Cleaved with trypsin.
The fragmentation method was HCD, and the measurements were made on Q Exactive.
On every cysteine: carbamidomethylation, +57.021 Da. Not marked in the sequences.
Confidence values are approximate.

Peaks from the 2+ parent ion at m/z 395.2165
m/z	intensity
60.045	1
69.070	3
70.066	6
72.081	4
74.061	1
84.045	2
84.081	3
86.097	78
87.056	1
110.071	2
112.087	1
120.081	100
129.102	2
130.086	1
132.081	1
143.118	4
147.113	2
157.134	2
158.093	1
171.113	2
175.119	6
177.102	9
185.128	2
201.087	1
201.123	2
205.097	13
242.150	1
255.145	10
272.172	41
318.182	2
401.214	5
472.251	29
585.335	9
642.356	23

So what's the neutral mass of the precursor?
788.418 Da, where the mass equals 2 times (m/z − 1.00728).

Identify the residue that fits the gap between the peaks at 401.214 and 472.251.
Delta = 71.037; match: alanine (A) (residue mass 71.037).

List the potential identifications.
1. FGIAEPR (very strong)

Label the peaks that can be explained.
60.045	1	?
69.070	3	?
70.066	6	P immonium
72.081	4	?
74.061	1	?
84.045	2	E-H2O immonium
84.081	3	?
86.097	78	L/I immonium
87.056	1	?
110.071	2	?
112.087	1	R-NH3 immonium
120.081	100	F immonium
129.102	2	?
130.086	1	?
132.081	1	?
143.118	4	int. GI-CO
147.113	2	?
157.134	2	int. IA-CO
158.093	1	y1-NH3
171.113	2	int. GI
175.119	6	y1
177.102	9	a2
185.128	2	int. IA
201.087	1	int. AE
201.123	2	?
205.097	13	b2
242.150	1	int. GIA
255.145	10	y2-NH3
272.172	41	y2
318.182	2	b3
401.214	5	y3
472.251	29	y4
585.335	9	y5
642.356	23	y6

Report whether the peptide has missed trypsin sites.
Missed sites: 0.

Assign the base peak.
m/z 120.081 is labelled F immonium, which refers to the immonium ion of phenylalanine.

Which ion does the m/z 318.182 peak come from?
It is b3 at m/z 318.182: the first 3 residues (FGI), charge 1+.

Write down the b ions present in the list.
b2 and b3.